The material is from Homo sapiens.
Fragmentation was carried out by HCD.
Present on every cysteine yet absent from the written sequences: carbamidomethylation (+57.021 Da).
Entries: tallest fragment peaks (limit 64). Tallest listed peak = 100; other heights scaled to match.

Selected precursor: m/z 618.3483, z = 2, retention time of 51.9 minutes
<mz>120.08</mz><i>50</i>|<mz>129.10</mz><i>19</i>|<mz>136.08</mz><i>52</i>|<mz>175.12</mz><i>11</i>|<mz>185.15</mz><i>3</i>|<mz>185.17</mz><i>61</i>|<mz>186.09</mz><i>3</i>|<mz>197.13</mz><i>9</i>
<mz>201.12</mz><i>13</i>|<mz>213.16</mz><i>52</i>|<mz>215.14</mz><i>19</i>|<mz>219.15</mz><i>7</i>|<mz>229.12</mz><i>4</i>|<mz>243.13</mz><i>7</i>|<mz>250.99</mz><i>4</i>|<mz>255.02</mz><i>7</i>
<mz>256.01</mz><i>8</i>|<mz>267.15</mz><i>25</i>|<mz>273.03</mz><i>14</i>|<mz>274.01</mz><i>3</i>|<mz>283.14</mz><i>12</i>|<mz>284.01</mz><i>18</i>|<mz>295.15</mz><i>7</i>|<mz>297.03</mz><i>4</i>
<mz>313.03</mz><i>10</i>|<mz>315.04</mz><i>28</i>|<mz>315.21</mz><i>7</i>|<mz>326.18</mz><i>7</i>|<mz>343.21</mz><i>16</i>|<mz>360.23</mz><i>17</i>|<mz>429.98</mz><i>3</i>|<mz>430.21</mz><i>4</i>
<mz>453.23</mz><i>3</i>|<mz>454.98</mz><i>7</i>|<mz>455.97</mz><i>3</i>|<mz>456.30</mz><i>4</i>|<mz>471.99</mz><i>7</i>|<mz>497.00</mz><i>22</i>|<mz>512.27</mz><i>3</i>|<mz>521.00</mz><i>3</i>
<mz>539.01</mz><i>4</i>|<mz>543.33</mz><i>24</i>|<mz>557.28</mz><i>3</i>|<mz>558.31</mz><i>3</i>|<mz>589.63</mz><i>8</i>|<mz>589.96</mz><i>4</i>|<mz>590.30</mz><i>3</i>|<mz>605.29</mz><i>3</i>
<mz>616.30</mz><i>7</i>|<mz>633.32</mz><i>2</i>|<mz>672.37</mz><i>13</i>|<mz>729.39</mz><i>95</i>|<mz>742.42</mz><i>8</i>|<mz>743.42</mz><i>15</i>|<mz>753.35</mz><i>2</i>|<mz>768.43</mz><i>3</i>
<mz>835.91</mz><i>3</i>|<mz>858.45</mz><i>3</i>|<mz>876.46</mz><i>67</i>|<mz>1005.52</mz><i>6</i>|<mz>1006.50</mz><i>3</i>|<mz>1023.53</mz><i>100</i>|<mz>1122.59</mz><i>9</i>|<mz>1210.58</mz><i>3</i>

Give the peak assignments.
175.12 y_1 +R, 343.21 y_3 +PA, 456.30 y_4 +L, 543.33 y_5 +S, 672.37 y_6 +E, 729.39 y_7 +G, 876.46 y_8 +F, 1023.53 y_9 +F, 512.27 y_9 2+, 213.16 b_2 +IV, 360.23 b_3 +F, 326.18 y_3-NH3, 858.45 y_8-H2O, 1005.52 y_9-H2O, 1006.50 y_9-NH3, 185.17 a_2, 201.12 int(SL), 267.15 int(FF-CO), 295.15 int(FF), 120.08 Imm-F

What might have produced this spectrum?
IVFFGESLPAR, 99%

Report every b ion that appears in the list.
b2 and b3.

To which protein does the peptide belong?
NAD-dependent protein deacetylase sirtuin-2 (SIRT2, Q8IXJ6), residues 232 to 242.

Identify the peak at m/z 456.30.
m/z 456.30 is due to y_4, that is, the last 4 residues (LPAR), charge 1+.

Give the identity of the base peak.
m/z 1023.53 represents y_9, namely the last 9 residues (FFGESLPAR), charge 1+.